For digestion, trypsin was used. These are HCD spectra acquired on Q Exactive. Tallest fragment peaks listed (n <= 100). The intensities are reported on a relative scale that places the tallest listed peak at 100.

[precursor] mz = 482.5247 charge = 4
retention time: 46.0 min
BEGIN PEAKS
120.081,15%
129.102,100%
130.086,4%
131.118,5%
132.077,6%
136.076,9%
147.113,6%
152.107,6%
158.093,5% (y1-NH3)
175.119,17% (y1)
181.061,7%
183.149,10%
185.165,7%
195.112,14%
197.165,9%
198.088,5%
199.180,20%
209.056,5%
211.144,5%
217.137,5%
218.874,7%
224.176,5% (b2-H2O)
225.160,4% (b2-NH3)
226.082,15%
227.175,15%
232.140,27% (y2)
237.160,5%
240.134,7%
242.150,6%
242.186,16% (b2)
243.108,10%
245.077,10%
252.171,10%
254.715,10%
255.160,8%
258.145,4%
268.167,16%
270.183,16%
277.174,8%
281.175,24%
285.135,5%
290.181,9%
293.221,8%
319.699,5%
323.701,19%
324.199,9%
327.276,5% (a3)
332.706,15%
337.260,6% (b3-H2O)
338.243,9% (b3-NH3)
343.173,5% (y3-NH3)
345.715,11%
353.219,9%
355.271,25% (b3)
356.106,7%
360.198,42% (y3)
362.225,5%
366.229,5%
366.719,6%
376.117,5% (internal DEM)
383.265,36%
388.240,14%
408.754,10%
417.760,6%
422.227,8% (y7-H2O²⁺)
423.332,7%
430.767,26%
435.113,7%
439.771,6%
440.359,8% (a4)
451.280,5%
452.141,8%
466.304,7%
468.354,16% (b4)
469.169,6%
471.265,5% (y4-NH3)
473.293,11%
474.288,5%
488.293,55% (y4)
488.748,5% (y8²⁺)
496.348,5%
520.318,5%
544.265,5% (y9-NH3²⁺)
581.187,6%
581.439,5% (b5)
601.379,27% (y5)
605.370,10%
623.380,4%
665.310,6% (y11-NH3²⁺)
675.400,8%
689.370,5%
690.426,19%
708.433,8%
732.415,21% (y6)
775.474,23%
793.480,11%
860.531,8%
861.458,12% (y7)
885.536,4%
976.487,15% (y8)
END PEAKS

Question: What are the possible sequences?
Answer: IKLLIQNQDEMIKQGR
Certainty: confident

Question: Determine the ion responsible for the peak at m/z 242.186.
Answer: Ion: b2. m/z: 242.186. Corresponds to the first 2 residues (IK), charge 1+.

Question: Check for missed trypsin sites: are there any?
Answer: The count is 2, after K2 and K13.

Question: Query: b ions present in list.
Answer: b2, b3, b4 and b5.

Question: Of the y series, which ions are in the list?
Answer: y1, y2, y3, y4, y5, y6, y7 and y8.